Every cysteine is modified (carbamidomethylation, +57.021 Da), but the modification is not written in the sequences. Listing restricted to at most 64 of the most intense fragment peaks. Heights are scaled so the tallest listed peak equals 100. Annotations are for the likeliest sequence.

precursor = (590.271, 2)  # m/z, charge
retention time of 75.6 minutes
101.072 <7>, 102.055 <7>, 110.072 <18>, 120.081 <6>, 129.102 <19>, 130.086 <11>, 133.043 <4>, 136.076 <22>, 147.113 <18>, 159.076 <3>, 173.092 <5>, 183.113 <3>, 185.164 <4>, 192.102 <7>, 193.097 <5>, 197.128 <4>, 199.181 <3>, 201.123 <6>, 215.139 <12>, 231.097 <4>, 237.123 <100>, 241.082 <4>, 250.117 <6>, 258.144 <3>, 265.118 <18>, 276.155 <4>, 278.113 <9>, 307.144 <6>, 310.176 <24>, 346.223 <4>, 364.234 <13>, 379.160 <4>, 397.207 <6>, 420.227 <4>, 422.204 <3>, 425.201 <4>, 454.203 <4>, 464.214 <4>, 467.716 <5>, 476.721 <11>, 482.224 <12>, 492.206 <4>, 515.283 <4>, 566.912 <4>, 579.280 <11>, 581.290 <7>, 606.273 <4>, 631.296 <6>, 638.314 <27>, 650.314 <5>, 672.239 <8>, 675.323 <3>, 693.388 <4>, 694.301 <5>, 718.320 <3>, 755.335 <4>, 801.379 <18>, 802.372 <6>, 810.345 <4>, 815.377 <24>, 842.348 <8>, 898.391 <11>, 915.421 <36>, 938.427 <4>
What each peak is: y_1 +K 147.113 | y_2 +Y 310.176 | y_3 +D 425.201 | y_4 +G 482.224 | y_5 +V 581.290 | y_6 +G 638.314 | y_7 +Y 801.379 | y_8 +N 915.421 | b_2 +TY 265.118 | b_3 +N 379.160 | b_7 755.335 | y_1-H2O 129.102 | y_1-NH3 130.086 | y_4-H2O 464.214 | y_8-NH3 898.391 | a_2 237.123 | internal YN-CO 250.117 | internal YN 278.113 | Y immonium 136.076
Proposed peptide: TYNYGVGDYK 99%
Intensity explained: 56%; Cleavages seen: 8 of 9; Species: Homo sapiens; Stretches of unproven order: T1-Y2

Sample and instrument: The sample was taken from Homo sapiens. Conditions of this sample: material: colorectal tissue, microdissected cells (FFPE); clinical group: cancer. For these spectra the fragmentation method was HCD.